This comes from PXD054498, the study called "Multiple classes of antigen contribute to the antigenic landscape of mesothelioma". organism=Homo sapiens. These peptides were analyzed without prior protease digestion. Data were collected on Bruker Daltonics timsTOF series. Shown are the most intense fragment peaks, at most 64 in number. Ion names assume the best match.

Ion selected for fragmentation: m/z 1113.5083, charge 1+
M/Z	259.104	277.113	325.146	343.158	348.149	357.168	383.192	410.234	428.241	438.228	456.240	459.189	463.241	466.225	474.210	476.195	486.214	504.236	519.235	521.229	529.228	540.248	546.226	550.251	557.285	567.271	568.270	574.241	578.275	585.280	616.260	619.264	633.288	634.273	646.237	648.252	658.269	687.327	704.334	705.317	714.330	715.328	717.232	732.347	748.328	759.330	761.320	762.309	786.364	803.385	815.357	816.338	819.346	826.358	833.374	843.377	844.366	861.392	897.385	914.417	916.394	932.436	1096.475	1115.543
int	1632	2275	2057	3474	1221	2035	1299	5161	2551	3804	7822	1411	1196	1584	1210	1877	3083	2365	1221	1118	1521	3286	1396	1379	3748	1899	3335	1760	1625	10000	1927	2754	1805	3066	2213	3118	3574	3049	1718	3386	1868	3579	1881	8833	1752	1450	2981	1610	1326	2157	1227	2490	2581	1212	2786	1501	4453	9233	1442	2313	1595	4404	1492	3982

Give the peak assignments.
m/z 529.228: y4
m/z 658.269: y5
m/z 343.158: b3
m/z 456.240: b4
m/z 585.280: b5
m/z 732.347: b6
m/z 861.392: b7
m/z 932.436: b8
m/z 438.228: b4-H2O
m/z 567.271: b5-H2O
m/z 568.270: b5-NH3
m/z 714.330: b6-H2O
m/z 715.328: b6-NH3
m/z 843.377: b7-H2O
m/z 844.366: b7-NH3
m/z 914.417: b8-H2O
m/z 428.241: a4
m/z 557.285: a5
m/z 1096.475: prec-NH3
m/z 259.104: internal-EF-H2O
m/z 277.113: internal-EF
m/z 348.149: internal-FEA
m/z 357.168: internal-NIE
m/z 504.236: internal-NIEF
m/z 519.235: internal-IEFE

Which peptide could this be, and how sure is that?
{"EVNIEFEAY": "almost certain"}

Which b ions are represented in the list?
b3, b4, b5, b6, b7 and b8.

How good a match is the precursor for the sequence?
The calculated value is m/z 1113.5099, and the resulting error is -1.4 ppm.

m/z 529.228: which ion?
The ion y4 accounts for m/z 529.228: the last 4 residues (FEAY), charge 1+.